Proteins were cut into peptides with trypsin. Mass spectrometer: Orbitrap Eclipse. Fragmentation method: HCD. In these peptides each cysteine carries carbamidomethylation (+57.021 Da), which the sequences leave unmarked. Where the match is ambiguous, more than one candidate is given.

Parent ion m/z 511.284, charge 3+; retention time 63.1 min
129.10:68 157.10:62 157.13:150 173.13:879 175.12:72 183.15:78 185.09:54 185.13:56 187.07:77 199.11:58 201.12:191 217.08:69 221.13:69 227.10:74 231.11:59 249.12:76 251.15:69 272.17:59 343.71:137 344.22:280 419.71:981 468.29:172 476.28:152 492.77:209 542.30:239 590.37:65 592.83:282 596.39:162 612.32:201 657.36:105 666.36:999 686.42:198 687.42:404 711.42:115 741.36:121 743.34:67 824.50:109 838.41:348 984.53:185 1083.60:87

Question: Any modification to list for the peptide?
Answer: No.

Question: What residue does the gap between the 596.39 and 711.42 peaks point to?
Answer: Spacing 115.03 -> aspartate (D), residue mass 115.03.

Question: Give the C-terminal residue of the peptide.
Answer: Arginine, written R.

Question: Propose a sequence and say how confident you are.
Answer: SIFTVCLDKPVPR
Chance of being right: 99%

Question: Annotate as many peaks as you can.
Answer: 666.36 -> y11++; 173.13 -> a2; 592.83 -> y10++; 542.30 -> y9++; 492.77 -> y8++; 201.12 -> b2; 984.53 -> y8; 468.29 -> y4; 596.39 -> y5; 711.42 -> y6; 824.50 -> y7; 657.36 -> y11-H2O++; 1083.60 -> y9; 249.12 -> int(FT); 175.12 -> y1; 221.13 -> int(FT-CO); 231.11 -> int(FT-H2O); 272.17 -> y2

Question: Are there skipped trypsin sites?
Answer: No site was missed.